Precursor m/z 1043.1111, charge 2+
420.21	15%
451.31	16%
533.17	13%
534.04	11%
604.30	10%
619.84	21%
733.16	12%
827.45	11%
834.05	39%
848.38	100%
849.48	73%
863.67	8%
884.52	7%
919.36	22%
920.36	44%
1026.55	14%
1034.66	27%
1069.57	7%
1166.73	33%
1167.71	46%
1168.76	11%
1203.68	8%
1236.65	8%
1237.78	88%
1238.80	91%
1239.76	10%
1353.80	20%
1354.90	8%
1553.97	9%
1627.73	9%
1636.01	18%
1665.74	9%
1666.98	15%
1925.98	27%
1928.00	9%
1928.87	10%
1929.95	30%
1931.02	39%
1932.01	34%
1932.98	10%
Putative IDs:
#1 [+304.2071]-DLAEDAPWK[+304.2071]K[+304.2071] (confidence 0.99)
Calculated monoisotopic mass: 2084.2088 Da | Error: -0.5 ppm | Intensity explained: 33% | Backbone bonds with an ion: 7 of 9 | Measured neutral mass: 2084.208 Da | Residues whose order the peaks leave open: E4-D5, W8-K9
Identified fragments:
848.38: b(5)
1237.78: y(5)
1166.73: y(4)
919.36: b(6)
619.84: y(5)²⁺
451.31: y(1)
420.21: b(1)
533.17: b(2)
604.30: b(3)
1069.57: y(3)

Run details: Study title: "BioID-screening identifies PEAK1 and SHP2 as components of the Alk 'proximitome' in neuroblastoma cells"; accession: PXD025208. The sample was obtained from Homo sapiens. The study used BioID proximity labelling to identify proteins near the receptor tyrosine kinase ALK in neuroblastoma cells. Cells expressing inducible ALK-BirA* fusions were stimulated with ALKAL ligands with or without the ALK inhibitor lorlatinib. Biotinylated proteins were pulled down and quantified by TMT multiplexing. The proteins were cleaved with trypsin. Spectra were recorded on Orbitrap Fusion Lumos using CID fragmentation. The fragment scans are low resolution (about ±0.5 m/z).